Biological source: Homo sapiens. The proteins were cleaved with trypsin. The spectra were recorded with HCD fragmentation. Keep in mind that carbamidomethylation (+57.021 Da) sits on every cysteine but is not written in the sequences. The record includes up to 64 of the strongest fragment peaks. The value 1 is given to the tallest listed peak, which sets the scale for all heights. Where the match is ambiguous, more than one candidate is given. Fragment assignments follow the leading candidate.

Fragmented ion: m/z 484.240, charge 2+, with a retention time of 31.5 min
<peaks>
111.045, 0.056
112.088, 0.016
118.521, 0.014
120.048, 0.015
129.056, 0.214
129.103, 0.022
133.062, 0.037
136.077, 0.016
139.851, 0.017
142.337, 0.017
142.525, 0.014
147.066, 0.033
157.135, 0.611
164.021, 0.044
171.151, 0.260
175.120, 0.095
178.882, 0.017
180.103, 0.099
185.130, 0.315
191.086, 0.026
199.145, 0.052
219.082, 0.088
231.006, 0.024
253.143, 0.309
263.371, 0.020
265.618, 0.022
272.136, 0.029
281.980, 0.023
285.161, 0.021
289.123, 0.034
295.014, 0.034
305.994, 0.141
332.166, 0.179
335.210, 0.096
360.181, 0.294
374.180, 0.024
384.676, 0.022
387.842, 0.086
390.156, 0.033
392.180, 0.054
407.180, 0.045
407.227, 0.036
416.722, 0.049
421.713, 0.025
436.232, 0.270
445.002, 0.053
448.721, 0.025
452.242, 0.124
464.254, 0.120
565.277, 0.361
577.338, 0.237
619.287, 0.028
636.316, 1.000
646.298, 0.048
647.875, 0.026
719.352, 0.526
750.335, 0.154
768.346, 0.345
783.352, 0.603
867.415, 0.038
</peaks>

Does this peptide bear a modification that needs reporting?
Yes, namely oxidation on M3.

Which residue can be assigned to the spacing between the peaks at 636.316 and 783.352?
The difference is 147.036, which corresponds to methionine (M) with oxidation, residue mass 147.035.

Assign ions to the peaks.
112.09 (Imm-R-NH3), 157.14 (a2), 175.12 (y1), 185.13 (b2), 191.09 (M[+15.9949]A-CO internal), 219.08 (M[+15.9949]A internal), 272.14 (y2-NH3), 332.17 (b3), 360.18 (y6-CH4SO++), 392.18 (y6++), 416.72 (y7-CH4SO++), 436.23 (y3), 448.72 (y7++), 452.24 (p-CH4SO++), 565.28 (y4), 619.29 (y5-NH3), 636.32 (y5), 719.35 (y6-CH4SO), 783.35 (y6)

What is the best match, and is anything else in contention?
ALM[+15.9949]AEFNR (99%)

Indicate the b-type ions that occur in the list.
b2 and b3.